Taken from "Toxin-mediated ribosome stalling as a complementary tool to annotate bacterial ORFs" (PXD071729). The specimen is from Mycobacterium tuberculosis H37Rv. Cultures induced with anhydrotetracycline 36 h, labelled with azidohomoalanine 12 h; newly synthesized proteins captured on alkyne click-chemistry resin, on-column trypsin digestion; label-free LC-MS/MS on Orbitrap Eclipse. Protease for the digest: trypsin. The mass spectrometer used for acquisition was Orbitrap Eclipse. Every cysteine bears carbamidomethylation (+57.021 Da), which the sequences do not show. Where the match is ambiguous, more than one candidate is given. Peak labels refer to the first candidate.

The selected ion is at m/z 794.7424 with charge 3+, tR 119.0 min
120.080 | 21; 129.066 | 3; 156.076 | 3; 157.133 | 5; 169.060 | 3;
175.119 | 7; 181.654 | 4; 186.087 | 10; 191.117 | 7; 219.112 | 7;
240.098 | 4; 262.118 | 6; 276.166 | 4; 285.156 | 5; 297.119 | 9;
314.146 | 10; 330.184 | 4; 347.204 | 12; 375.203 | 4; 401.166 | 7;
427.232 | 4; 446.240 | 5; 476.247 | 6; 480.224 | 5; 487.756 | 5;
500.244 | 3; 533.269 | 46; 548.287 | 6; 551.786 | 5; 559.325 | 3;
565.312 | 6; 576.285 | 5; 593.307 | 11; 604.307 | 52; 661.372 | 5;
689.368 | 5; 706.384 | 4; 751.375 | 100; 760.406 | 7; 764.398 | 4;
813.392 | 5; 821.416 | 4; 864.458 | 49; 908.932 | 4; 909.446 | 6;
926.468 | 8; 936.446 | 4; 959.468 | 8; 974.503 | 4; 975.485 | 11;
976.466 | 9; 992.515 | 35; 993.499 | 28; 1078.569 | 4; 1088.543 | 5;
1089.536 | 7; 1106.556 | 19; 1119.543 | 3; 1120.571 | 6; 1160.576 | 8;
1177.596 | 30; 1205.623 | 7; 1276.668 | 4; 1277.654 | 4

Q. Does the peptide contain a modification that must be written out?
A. Modifications to report: none.

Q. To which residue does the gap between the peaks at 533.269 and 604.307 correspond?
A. It works out to 71.038, which fits alanine (A) (residue mass 71.037).

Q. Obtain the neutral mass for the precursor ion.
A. From (m/z − 1.00728) × 3 we get 2381.205 Da.

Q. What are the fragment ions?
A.
* 175.119 = y1
* 276.166 = y2
* 347.204 = y3
* 476.247 = y4
* 533.269 = y5
* 604.307 = y6
* 751.375 = y7
* 864.458 = y8
* 992.515 = y9
* 1120.571 = y10
* 1177.596 = y11
* 1276.668 = y12
* 219.112 = b2
* 480.224 = b4
* 593.307 = b5
* 706.384 = b6
* 821.416 = b7
* 936.446 = b8
* 1106.556 = b10
* 1205.623 = b11
* 974.503 = y9-H2O
* 975.485 = y9-NH3
* 487.756 = y9-H2O++
* 551.786 = y10-H2O++
* 1160.576 = y11-NH3
* 576.285 = b5-NH3
* 689.368 = b6-NH3
* 1088.543 = b10-H2O
* 1089.536 = b10-NH3
* 191.117 = a2
* 565.312 = a5
* 129.066 = int AG
* 186.087 = int GQ
* 262.118 = int FN
* 285.156 = int VGQ
* 314.146 = int GQQ
* 375.203 = int FNL
* 401.166 = int LDDG
* 427.232 = int GQQL
* 446.240 = int AFNL
* 120.080 = Imm-F

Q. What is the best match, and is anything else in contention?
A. FAFNLLDDGLVGQQLFAGEATR
Confidence: almost certain

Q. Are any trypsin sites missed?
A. Zero.

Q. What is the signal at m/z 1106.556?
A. The peak at m/z 1106.556 comes from b10, that is, the first 10 residues (FAFNLLDDGL), charge 1+.

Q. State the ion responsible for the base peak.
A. That peak, m/z 751.375, is y7: the last 7 residues (FAGEATR), charge 1+.

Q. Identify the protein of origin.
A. 1,4-dihydroxy-2-naphthoyl-CoA synthase (menB, P9WNP5), residues 263 to 284.